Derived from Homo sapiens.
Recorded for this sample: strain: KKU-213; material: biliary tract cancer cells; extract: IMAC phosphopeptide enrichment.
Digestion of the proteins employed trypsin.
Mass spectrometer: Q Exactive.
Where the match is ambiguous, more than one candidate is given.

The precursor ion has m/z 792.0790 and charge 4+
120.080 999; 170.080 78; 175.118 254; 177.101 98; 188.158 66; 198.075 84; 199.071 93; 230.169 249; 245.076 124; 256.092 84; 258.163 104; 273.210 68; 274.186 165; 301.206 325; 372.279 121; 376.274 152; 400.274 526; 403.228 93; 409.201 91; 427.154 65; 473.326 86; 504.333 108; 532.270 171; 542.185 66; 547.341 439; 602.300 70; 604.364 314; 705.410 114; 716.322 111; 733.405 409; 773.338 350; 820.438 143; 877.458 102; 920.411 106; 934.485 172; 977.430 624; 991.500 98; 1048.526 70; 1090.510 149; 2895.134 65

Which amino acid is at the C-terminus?
Arginine, symbol R.

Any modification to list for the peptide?
Yes. Modification(s): a TMT 6/10/11-plex tag on the N-terminus, phosphorylation on S12 and phosphorylation on S23.

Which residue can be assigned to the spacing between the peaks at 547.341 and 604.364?
Observed difference: 57.023. Matching residue: glycine (G). Residue mass: 57.021.

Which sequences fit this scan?
  [TMT6plex]-AVFGESGGGGGS[Phospho]GEDEQFLGFGS[Phospho]DEEVR | 0.99

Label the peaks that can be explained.
175.118 [y1]; 274.186 [y2]; 403.228 [y3]; 532.270 [y4]; 301.206 [b1]; 400.274 [b2]; 547.341 [b3]; 604.364 [b4]; 733.405 [b5]; 820.438 [b6]; 877.458 [b7]; 934.485 [b8]; 991.500 [b9]; 1048.526 [b10]; 716.322 [y6-H3PO4]; 773.338 [y7-H3PO4]; 427.154 [y7-H2O++]; 920.411 [y8-H3PO4]; 977.430 [y9-H3PO4]; 1090.510 [y10-H3PO4]; 273.210 [a1]; 372.279 [a2]; 705.410 [a5]; 245.076 [int ED]; 120.080 [imm. F]; 230.169 [intact tag]

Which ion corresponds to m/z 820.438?
The peak at m/z 820.438 belongs to b6, i.e. the first 6 residues (AVFGES), charge 1+.

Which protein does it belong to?
Histone-lysine N-methyltransferase 2A (KMT2A, Q03164), residues 131 to 158.

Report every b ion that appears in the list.
b1, b2, b3, b4, b5, b6, b7, b8, b9 and b10.